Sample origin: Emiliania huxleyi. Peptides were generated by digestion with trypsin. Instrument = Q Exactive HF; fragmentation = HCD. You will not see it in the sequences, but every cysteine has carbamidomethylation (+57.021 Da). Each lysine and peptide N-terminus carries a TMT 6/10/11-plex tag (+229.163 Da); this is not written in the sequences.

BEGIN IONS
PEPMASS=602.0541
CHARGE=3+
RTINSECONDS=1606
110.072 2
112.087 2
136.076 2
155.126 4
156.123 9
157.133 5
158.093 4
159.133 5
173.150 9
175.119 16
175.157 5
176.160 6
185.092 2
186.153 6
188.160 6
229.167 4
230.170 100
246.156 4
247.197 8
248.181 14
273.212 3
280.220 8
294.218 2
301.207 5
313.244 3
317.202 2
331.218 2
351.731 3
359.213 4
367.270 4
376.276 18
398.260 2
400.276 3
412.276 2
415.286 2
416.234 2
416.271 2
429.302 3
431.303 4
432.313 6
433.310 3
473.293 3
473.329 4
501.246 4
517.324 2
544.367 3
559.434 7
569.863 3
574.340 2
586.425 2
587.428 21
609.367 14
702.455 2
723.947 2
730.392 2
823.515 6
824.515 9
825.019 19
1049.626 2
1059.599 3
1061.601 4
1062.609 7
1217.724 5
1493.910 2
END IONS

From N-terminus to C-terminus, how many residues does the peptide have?
A total of 9 residues.

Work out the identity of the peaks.
- 376.276: y1 +K
- 367.270: y2++ +K
- 517.324: y6++
- 1217.724: y8 +PS
- 609.367: y8++
- 587.428: b1 +K
- 294.218: b1++
- 559.434: a1
- 230.170: cleaved tag

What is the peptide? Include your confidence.
KPSGGGEKK (confidence 95%)

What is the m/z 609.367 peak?
What appears at m/z 609.367 is y8++, namely the last 8 residues (PSGGGEKK), charge 2+.